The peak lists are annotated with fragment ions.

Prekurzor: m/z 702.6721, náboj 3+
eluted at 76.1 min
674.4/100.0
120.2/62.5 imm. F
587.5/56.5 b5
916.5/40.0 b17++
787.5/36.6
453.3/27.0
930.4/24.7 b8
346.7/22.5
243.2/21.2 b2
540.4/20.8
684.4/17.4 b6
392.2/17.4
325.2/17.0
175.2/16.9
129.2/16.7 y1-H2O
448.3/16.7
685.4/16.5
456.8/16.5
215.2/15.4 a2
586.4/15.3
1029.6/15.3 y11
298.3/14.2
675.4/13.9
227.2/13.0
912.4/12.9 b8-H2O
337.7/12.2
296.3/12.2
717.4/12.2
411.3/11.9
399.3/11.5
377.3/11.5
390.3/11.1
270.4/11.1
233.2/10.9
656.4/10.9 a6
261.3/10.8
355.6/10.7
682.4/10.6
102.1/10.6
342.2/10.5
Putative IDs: {"VE(me)DDNPVM(ox)FTLPGSEVAAGK": 0.35}
Measured neutral mass: 2104.994 Da

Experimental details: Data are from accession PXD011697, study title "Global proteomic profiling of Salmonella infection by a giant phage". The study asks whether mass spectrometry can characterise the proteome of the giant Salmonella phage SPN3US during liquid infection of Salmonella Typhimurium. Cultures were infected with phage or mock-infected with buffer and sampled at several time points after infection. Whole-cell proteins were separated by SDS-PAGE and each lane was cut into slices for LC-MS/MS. Sample conditions: organism: Salmonella enterica serovar Typhimurium; material: cells; medium: M9CA medium with glucose. The sample was digested using trypsin. Acquired on Orbitrap Fusion Lumos. Fragment m/z values are accurate only to about 0.5.